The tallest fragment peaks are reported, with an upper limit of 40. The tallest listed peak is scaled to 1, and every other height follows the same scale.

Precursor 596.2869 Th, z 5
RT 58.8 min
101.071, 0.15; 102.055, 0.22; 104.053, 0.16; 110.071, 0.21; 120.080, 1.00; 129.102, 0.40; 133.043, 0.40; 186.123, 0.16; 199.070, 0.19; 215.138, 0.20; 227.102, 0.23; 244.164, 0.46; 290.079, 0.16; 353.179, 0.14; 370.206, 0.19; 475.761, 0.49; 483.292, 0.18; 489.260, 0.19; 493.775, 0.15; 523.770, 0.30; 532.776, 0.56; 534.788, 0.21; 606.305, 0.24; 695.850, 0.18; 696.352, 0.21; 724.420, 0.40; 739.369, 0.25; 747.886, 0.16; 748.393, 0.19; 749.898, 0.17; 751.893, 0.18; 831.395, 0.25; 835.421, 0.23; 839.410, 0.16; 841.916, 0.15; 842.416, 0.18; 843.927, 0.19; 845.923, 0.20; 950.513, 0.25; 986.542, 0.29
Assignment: LGKPSAHASQSFC[+57.0215]ESSSETPFHFTLPK (prob. 90%)
Mods: carbamidomethylation on C13
Calculated monoisotopic mass: 2976.4076 Da
Matched intensity: 59%
Bonds covered: 8 of 26
Protein: TP53-binding protein 1 (TP53BP1, Q12888)
Residues: 884-910
Measured neutral mass: 2976.398 Da
Residues the ladder does not order: L1-S5, A6-Q10, C13-E14, S16-T19, P20-L25, P26-K27
Ions assigned:
101.071 → immonium Q
102.055 → immonium E
110.071 → immonium H
120.080 → immonium F
129.102 → y1-H2O
133.043 → immonium C(cam)
186.123 → internal GK
215.138 → internal TL
244.164 → y2
290.079 → internal C[+57.0215]E
370.206 → internal GKPS
483.292 → b5
489.260 → b10^2+
493.775 → y8^2+
523.770 → b11-H2O^2+
532.776 → b11^2+
606.305 → b12^2+
695.850 → y12^2+
696.352 → y12^2+ isotope
739.369 → y13^2+
986.542 → y8

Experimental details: Material from Homo sapiens was analysed. Sample conditions: extract: whole proteome; method: triplex SILAC (light/medium/heavy), basic reversed-phase fractionation, Q Exactive; silac mix: light lenalidomide 1 uM, medium lenalidomide 10 uM, heavy DMSO; fraction: 16. Proteins were digested with trypsin. Method used for fragmentation: HCD.